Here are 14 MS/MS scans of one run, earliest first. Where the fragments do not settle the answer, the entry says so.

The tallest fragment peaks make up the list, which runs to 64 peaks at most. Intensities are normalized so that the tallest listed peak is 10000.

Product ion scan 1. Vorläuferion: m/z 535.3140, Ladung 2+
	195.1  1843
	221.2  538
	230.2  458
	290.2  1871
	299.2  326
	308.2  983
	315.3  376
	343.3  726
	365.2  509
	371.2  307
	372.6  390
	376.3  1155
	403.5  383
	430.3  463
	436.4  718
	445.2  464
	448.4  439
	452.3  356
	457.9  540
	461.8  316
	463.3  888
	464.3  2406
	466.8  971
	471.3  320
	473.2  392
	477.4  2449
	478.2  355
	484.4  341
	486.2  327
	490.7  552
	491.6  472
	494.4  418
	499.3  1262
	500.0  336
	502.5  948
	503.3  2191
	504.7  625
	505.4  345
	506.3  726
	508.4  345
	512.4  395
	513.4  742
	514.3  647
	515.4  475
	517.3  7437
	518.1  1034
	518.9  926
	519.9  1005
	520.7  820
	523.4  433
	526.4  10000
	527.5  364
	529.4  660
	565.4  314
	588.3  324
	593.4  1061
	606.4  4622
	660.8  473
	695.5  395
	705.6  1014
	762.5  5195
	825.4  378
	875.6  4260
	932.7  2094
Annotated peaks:
376.3 → y1
477.4 → y2
606.4 → y3
705.6 → y4
762.5 → y5
875.6 → y6
932.7 → y7
466.8 → y7^2+
195.1 → b2
308.2 → b3
365.2 → b4
464.3 → b5
593.4 → b6
588.3 → y3-18
290.2 → b3-18
565.4 → a6
526.4 → prec-18^2+
478.2 → y2 isotope
Peptide call: HGLGVETK(tmt)
Reliability: 0.99
Molecular formula: C44[13C]4H81N12[15N]O14 | Intensity explained: 55% | Taxon: Homo sapiens

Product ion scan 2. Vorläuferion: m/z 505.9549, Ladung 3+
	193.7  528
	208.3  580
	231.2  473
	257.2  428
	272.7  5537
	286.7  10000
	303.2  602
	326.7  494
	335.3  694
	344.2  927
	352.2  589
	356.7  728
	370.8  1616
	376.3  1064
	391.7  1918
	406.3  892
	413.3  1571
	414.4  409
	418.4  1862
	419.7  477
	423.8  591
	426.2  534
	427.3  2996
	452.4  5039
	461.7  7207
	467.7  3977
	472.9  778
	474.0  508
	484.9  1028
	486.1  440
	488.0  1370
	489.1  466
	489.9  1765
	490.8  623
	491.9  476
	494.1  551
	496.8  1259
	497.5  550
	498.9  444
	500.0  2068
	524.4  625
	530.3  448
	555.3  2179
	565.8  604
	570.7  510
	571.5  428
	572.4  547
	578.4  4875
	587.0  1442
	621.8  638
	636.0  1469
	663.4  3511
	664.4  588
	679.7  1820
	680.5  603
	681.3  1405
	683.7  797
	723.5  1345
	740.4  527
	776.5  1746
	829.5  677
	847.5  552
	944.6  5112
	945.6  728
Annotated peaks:
344.2 → y3
663.4 → y5
776.5 → y6
847.5 → y7
944.6 → y8
472.9 → y8^2+
565.8 → y10^2+
572.4 → b3
286.7 → b3^2+
740.4 → b5
370.8 → b5^2+
427.3 → b6^2+
587.0 → b8^2+
391.7 → b8^3+
461.7 → b10^3+
555.3 → b3-17
723.5 → b5-17
664.4 → y5 isotope
945.6 → y8 isotope
Peptide call: (tmt)-RGEPAIYRPLD
Reliability: 0.99
Molecular formula: C65[13C]4H111N18[15N]O19 | Intensity explained: 46% | Taxon: Homo sapiens

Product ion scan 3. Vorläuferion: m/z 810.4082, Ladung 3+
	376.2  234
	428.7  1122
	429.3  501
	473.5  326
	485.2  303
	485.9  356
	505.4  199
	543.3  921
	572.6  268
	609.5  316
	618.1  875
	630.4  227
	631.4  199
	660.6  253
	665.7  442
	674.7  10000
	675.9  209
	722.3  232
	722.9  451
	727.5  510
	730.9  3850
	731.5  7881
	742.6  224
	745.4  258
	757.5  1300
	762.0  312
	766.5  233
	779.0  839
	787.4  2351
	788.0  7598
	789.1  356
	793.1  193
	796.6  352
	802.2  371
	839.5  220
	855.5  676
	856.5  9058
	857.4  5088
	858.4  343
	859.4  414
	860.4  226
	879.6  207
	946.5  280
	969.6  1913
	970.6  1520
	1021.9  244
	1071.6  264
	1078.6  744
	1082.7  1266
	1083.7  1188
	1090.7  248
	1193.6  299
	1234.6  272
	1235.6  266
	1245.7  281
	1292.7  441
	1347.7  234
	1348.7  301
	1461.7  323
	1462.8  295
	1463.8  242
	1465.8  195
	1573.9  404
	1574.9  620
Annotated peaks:
856.5 → y7
428.7 → y7^2+
969.6 → y8
1082.7 → y9
742.6 → y12^2+
745.4 → b5
859.4 → b6
946.5 → b7
1234.6 → b9
618.1 → b9^2+
1347.7 → b10
674.7 → b10^2+
730.9 → b11^2+
1573.9 → b12
787.4 → b12^2+
839.5 → y7-17
857.4 → y7 isotope
860.4 → b6 isotope
1235.6 → b9 isotope
Peptide call: (tmt)-NTNDANSC(cam)QIIIPQN(deam)QVNR
Reliability: 0.30
Lower-ranked matches: (tmt)-NTNDANSC(cam)QIIIPQ(deam)NQVNR (confidence 0.20); (tmt)-NTNDANSC(cam)QIIIPQNQ(deam)VNR (confidence 0.20); (tmt)-NTNDANSC(cam)QIIIPQNQVN(deam)R (confidence 0.20)
Localization is not certain.

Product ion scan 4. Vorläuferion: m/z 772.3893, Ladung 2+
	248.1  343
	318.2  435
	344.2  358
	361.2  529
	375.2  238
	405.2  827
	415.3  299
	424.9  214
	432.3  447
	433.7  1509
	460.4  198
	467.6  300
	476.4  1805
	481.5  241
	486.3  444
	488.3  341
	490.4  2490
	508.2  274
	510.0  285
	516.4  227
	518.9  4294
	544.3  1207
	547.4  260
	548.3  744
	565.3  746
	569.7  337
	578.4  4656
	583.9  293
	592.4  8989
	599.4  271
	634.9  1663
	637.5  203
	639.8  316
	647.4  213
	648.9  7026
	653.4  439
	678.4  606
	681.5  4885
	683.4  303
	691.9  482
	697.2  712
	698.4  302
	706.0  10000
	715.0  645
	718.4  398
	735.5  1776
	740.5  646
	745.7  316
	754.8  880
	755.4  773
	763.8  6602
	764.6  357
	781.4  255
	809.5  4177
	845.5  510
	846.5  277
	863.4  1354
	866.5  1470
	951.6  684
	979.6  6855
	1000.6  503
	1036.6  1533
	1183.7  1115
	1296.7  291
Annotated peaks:
248.1 → y2
361.2 → y3
508.2 → y4
565.3 → y5
678.4 → y6
735.5 → y7
863.4 → y8
1000.6 → y9
415.3 → b2
544.3 → b3
681.5 → b4
809.5 → b5
866.5 → b6
433.7 → b6^2+
979.6 → b7
1036.6 → b8
518.9 → b8^2+
1183.7 → b9
592.4 → b9^2+
1296.7 → b10
648.9 → b10^2+
706.0 → b11^2+
344.2 → y3-17
547.4 → y5-18
548.3 → y5-17
718.4 → y7-17
845.5 → y8-18
516.4 → a3
653.4 → a4
781.4 → a5
951.6 → a7
490.4 → b7^2+ or y4-18
763.8 → prec-18^2+
Peptide call: (tmt)-ANEHQGIGFLND
Reliability: 0.99
Molecular formula: C64[13C]4H103N18[15N]O22 | Intensity explained: 79% | Taxon: Homo sapiens

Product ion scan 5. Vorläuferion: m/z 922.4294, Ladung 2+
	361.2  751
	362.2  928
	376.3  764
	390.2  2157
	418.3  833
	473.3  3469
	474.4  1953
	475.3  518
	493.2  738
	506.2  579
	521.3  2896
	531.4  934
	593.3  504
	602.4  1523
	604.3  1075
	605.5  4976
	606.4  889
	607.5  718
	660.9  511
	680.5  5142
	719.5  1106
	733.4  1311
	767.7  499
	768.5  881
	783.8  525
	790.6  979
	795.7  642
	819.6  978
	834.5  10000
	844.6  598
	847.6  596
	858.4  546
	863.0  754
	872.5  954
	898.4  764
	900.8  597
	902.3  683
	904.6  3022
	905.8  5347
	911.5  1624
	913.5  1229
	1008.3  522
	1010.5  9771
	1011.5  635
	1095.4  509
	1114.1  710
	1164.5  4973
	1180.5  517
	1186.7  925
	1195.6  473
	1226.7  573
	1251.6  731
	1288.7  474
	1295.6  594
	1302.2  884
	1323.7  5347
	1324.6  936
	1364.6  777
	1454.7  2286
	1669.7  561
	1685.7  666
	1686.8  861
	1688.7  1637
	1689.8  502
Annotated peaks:
593.3 → y5
680.5 → y6
1010.5 → y9
1226.7 → y11
1323.7 → y12
1454.7 → y13
390.2 → b1
521.3 → b2
719.5 → b4
834.5 → b5
1164.5 → b8
1251.6 → b9
1364.6 → b10
1669.7 → b13
362.2 → a1
493.2 → a2
913.5 → prec-18^2+
1011.5 → y9 isotope
1324.6 → y12 isotope
Peptide call: (tmt)-C(cam)MPTDSQDSLFASR
Reliability: 0.99
Molecular formula: C73[13C]4H123N20[15N]O27S2 | Intensity explained: 51% | Taxon: Homo sapiens

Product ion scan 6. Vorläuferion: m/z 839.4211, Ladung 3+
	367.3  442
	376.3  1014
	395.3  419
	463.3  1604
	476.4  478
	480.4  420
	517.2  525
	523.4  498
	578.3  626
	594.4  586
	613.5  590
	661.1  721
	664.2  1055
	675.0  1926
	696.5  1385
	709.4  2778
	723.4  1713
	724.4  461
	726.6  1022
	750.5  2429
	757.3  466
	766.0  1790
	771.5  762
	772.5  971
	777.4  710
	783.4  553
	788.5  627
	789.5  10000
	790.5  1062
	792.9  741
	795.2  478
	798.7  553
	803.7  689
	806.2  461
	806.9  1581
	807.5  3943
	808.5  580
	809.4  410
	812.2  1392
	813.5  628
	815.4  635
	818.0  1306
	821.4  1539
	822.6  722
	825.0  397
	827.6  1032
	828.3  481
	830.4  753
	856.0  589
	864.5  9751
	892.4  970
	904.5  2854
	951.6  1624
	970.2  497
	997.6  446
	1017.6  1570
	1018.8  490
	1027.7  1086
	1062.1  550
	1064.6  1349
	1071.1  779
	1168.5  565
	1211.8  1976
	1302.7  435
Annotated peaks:
376.3 → y1
463.3 → y2
578.3 → y3
789.5 → y5
395.3 → y5^2+
904.5 → y6
1017.6 → y7
1168.5 → y8
783.4 → y11^2+
367.3 → b1
480.4 → b2
594.4 → b3
723.4 → b4
951.6 → b6
476.4 → b6^2+
1064.6 → b7
1211.8 → b8
675.0 → b9^2+
750.5 → b10^2+
806.9 → b11^2+
864.5 → b12^2+
970.2 → b14^2+
1027.7 → b15^2+
1071.1 → b16^2+
771.5 → y5-18
772.5 → y5-17
1062.1 → b16-18^2+
724.4 → b4 isotope
790.5 → y5 isotope
1018.8 → y7 isotope
Peptide call: (tmt)-HLNEIDLFHC(triox)IDPNDSK(tmt)
Reliability: 0.90
Molecular formula: C103[13C]8H172N26[15N]2O36S | Intensity explained: 62% | Taxon: Homo sapiens

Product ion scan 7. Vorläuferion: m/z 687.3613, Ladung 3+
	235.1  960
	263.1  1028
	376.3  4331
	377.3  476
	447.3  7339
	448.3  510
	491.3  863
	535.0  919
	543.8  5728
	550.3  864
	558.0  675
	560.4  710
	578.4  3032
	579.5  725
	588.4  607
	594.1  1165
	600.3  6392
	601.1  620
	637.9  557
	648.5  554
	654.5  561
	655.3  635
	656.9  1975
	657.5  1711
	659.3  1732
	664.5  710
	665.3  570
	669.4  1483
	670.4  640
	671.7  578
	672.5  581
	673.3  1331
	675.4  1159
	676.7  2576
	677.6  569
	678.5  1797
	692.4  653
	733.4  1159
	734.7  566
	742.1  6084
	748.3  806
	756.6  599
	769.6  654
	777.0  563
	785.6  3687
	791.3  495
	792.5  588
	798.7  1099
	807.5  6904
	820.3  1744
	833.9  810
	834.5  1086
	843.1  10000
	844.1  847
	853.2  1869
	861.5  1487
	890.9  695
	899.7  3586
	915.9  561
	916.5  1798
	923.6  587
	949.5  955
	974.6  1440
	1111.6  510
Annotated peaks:
376.3 → y1
447.3 → y2
578.4 → y3
692.4 → y4
949.5 → y6
543.8 → y7^2+
656.9 → y9^2+
785.6 → y12^2+
899.7 → y14^2+
263.1 → b2
491.3 → b4
748.3 → b7
861.5 → b8
974.6 → b9
1111.6 → b10
807.5 → b14^2+
675.4 → y4-17
673.3 → b6-18
235.1 → a2
550.3 → a5
600.3 → y8^2+ or y14^3+
742.1 → y11^2+ or b13^2+
833.9 → b15-18^2+ or y13-18^2+
843.1 → b15^2+ or y13^2+
377.3 → y1 isotope
448.3 → y2 isotope
579.5 → y3 isotope
Peptide call: DFIDSLGLLHEQNMAK(tmt)
Reliability: 0.99
Molecular formula: C88[13C]4H147N22[15N]O28S | Intensity explained: 68% | Taxon: Homo sapiens

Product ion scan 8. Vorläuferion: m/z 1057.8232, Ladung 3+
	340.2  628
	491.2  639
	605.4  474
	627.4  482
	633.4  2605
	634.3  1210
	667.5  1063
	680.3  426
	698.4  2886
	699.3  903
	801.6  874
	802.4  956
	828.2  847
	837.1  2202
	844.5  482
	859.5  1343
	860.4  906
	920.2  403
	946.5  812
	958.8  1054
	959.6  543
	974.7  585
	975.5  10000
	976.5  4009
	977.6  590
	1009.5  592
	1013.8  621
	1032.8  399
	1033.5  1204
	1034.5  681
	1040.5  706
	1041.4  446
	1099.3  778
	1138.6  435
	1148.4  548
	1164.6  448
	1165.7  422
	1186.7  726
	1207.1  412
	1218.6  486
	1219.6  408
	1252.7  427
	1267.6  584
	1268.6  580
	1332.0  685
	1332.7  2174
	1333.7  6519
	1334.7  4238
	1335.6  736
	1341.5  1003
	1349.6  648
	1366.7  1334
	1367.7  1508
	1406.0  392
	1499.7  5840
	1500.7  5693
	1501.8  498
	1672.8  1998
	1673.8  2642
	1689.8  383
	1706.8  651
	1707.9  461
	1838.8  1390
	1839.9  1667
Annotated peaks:
491.2 → y4
802.4 → y7
859.5 → y8
946.5 → y9
1033.5 → y10
1218.6 → y13
1499.7 → y16
1838.8 → y21
633.4 → b5
844.5 → b8
975.5 → b9
1186.7 → b12
1333.7 → b13
667.5 → b13^2+
801.6 → b17^2+
1672.8 → b18
837.1 → b18^2+
1341.5 → b30^2+
828.2 → b18-18^2+
605.4 → a5
634.3 → b5 isotope
860.4 → y8 isotope
976.5 → b9 isotope
1219.6 → y13 isotope
1334.7 → b13 isotope
1500.7 → y16 isotope
1839.9 → y21 isotope
Peptide call: (tmt)-SAGGMPGGMPGGFPGGGAPPSGGASSGPTIEEVD
Reliability: 0.90
Molecular formula: C131[13C]4H208N35[15N]O48S2 | Intensity explained: 68% | Taxon: Homo sapiens

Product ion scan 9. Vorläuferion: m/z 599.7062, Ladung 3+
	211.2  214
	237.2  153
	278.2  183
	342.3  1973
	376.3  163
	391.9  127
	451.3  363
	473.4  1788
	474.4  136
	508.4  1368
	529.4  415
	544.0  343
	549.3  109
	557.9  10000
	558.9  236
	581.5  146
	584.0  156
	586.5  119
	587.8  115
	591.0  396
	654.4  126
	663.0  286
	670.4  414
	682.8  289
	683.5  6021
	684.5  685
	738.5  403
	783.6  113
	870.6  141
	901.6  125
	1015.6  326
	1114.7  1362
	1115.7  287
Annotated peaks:
376.3 → y1
473.4 → y2
586.5 → y3
683.5 → y4
342.3 → y4^2+
738.5 → b6
901.6 → b7
451.3 → b7^2+
1015.6 → b8
508.4 → b8^2+
1114.7 → b9
557.9 → b9^2+
663.0 → b11^2+
474.4 → y2 isotope
684.5 → y4 isotope
1115.7 → b9 isotope
Peptide call: (tmt)-VLGPAAYNVPLPK(tmt)
Reliability: 0.99
Molecular formula: C80[13C]8H143N17[15N]2O20 | Intensity explained: 87% | Taxon: Homo sapiens

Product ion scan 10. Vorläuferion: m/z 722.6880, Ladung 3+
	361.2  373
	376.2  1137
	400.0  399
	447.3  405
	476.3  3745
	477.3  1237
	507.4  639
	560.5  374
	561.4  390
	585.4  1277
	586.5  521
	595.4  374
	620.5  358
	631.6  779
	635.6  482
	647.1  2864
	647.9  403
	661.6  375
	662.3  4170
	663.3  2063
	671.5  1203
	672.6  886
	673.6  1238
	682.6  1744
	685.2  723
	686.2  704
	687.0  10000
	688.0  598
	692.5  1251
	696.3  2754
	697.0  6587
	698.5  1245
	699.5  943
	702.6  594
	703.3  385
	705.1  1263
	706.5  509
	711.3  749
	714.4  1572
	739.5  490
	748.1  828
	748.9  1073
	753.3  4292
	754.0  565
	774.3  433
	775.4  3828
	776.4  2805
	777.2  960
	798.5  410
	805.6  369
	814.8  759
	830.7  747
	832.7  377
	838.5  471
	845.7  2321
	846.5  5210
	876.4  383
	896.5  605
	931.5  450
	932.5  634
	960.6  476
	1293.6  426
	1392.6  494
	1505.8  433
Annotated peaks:
361.2 → y3
476.3 → y4
662.3 → y5
775.4 → y6
931.5 → y8
661.6 → y11^2+
585.4 → b4
698.5 → b5
960.6 → b7
647.1 → b10^2+
696.3 → b11^2+
753.3 → b12^2+
845.7 → b13^2+ or b6
477.3 → y4 isotope
586.5 → b4 isotope
663.3 → y5 isotope
Peptide call: (tmt)-AQGVLFDC(cam)DGVLWN(deam)GER
Reliability: 0.95
Molecular formula: C92[13C]4H145N24[15N]O30S | Intensity explained: 37% | Taxon: Homo sapiens

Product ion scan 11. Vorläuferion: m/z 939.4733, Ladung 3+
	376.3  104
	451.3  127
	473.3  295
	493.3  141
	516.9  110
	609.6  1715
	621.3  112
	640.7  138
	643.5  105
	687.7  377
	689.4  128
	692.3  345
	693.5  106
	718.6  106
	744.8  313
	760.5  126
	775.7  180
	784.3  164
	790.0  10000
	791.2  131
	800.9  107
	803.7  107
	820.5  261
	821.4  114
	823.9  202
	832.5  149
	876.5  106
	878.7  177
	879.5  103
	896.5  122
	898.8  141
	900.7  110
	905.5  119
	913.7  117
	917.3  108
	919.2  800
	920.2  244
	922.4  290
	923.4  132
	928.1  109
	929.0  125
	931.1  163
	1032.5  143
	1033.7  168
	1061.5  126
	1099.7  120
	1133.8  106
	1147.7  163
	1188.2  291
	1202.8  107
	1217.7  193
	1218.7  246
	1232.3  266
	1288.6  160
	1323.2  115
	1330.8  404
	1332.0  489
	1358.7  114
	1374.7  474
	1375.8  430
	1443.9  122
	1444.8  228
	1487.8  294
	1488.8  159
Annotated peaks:
919.2 → y5
473.3 → y2-17
790.0 → b12-18^2+
920.2 → y5 isotope
Peptide call: (tmt)-VC(cam)GM(ox)QVYQLDTGHYLC(cam)RNK(tmt)
Reliability: 0.35
Lower-ranked matches: (tmt)-M(ox)GHLAC(cam)FAGGMFALGADGSRADK(tmt) isolated at M+2 (confidence 0.05)
The evidence is split between these peptides.

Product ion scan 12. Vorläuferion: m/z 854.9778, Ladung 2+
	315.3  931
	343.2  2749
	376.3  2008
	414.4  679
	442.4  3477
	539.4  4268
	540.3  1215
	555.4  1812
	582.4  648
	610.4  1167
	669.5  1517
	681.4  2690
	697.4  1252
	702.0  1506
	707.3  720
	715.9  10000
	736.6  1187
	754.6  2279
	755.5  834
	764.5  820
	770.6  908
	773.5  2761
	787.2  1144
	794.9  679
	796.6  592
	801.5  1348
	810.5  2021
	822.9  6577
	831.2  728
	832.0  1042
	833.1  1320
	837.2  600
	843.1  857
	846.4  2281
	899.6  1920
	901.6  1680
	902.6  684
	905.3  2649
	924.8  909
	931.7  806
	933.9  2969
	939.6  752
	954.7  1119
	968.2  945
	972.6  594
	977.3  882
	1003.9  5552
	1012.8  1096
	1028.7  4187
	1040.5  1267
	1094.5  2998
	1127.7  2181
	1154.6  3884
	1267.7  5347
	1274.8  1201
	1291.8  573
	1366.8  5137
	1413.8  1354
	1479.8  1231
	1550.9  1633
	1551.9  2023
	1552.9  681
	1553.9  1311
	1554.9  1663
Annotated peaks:
582.4 → y4
681.4 → y5
810.5 → y6
939.6 → y7
1040.5 → y8
1154.6 → y9
1267.7 → y10
1366.8 → y11
343.2 → b1
442.4 → b2
555.4 → b3
669.5 → b4
770.6 → b5
899.6 → b6
1028.7 → b7
1127.7 → b8
1274.8 → b9
715.9 → b10^2+
764.5 → b11^2+
1413.8 → b10-17
315.3 → a1
414.4 → a2
Peptide call: (tmt)-LVINTEEVFRPY
Reliability: 0.99
Molecular formula: C77[13C]4H126N17[15N]O22 | Intensity explained: 45% | Taxon: Homo sapiens

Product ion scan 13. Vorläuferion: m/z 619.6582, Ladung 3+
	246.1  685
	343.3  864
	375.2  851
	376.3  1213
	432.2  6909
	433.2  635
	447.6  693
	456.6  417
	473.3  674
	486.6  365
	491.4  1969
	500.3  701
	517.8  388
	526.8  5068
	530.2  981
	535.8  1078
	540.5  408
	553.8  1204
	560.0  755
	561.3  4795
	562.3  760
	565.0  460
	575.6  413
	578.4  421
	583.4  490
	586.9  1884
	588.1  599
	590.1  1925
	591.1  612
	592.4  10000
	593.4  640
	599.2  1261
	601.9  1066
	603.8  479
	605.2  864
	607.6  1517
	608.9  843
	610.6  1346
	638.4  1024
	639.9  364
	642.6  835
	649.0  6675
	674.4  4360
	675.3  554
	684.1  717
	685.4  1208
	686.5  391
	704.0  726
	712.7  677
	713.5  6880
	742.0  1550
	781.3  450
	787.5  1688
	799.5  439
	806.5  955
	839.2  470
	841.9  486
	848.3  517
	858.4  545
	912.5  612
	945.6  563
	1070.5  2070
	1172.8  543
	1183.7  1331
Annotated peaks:
246.1 → y2
375.2 → y3
432.2 → y4
561.3 → y5
674.4 → y6
787.5 → y7
858.4 → y8
945.6 → y9
473.3 → y9^2+
530.2 → y10^2+
540.5 → b2
799.5 → b5
912.5 → b6
500.3 → b7^2+
1070.5 → b8
535.8 → b8^2+
1183.7 → b9
592.4 → b9^2+
649.0 → b10^2+
713.5 → b11^2+
742.0 → b12^2+
806.5 → b13^2+
841.9 → b14^2+
781.3 → b5-18
491.4 → b7-18^2+
526.8 → b8-18^2+
583.4 → b9-18^2+
639.9 → b10-18^2+
433.2 → y4 isotope
562.3 → y5 isotope
675.3 → y6 isotope
Peptide call: (tmt)-FYGN(deam)SLSAILEGEAR
Reliability: 0.95
Molecular formula: C80[13C]4H130N19[15N]O27 | Intensity explained: 71% | Taxon: Homo sapiens

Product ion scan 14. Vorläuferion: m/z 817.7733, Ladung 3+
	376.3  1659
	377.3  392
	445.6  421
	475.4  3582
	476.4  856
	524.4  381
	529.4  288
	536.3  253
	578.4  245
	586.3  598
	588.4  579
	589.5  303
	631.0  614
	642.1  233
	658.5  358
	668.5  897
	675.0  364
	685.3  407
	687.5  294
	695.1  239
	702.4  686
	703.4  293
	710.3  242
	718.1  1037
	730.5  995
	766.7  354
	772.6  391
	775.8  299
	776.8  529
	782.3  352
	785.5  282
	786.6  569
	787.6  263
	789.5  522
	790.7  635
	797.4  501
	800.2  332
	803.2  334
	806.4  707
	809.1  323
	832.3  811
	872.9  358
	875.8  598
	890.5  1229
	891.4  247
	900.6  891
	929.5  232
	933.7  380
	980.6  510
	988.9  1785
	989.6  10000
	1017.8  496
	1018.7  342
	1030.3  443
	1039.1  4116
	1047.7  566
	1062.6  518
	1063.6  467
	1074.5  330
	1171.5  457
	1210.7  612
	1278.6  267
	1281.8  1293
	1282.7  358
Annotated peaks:
376.3 → y1
475.4 → y2
588.4 → y3
702.4 → y4
789.5 → y5
1017.8 → y7
529.4 → b3
658.5 → b4
786.6 → b5
1062.6 → b7
1278.6 → b9
668.5 → b10^2+
718.1 → b11^2+
832.3 → b13^2+
988.9 → b16^2+
377.3 → y1 isotope
476.4 → y2 isotope
703.4 → y4 isotope
787.6 → b5 isotope
1018.7 → y7 isotope
Peptide call: (tmt)-EAVEQFESQ(deam)GVDLSNIVK(tmt)
Reliability: 0.80
Lower-ranked matches: (tmt)-EAVEQ(deam)FESQGVDLSNIVK(tmt) (confidence 0.15)
Localization is not certain.
Taxon: Homo sapiens

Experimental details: The biological source of the sample is Homo sapiens. Experimental condition: run type: fraction series; strain: Jurkat; material: cells; health: T-cell acute lymphoblastic leukemia cell line; time: 4 hours; tmt channels: vehicle (DMSO) x3, ALV1 1 µM, ALV2 1 µM; fraction: 23. Cleavage enzyme: trypsin. Fragmentation was carried out by CID, with Orbitrap Fusion Lumos as the instrument. Fragment masses are of low resolution, good to about 0.5 m/z.